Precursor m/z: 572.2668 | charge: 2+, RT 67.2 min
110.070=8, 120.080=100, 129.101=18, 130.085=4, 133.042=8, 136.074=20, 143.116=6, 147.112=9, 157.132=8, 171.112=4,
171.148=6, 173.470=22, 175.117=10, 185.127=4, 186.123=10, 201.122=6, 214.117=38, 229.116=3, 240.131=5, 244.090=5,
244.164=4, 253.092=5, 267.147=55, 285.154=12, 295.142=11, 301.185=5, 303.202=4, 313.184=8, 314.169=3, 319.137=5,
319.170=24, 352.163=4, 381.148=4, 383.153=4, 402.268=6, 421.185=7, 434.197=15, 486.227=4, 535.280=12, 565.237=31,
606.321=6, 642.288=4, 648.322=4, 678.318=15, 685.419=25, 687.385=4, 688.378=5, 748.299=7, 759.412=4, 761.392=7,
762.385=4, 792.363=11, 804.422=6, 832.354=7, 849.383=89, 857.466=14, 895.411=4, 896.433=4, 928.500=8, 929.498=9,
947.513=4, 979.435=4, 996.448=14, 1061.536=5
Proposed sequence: FFGNLMDSGR
Match confidence: 99%
Modified residues: none
Chemical formula: C50H74N14O15S
Precursor mass error: +1.0 ppm
Matched intensity: 51%
Bond coverage: 8 of 9
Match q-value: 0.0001
Residues the ladder does not order: S8-G9
What each peak is: 120.080 Imm-F; 175.117 y1; 267.147 a2; 285.154 internal GNL; 295.142 b2; 319.137 internal FGN; 319.170 y3; 352.163 b3; 434.197 y4; 565.237 y5; 678.318 y6; 792.363 y7; 832.354 y8-NH3; 849.383 y8; 996.448 y9

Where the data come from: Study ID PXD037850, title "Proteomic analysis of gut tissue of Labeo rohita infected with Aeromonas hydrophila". Species of origin: Labeo rohita. The sample: material: intestine tissue; treatment: vehicle (PBS injection); time: 48 hours post infection. Digestion protease: trypsin. These are HCD spectra acquired on Orbitrap Fusion.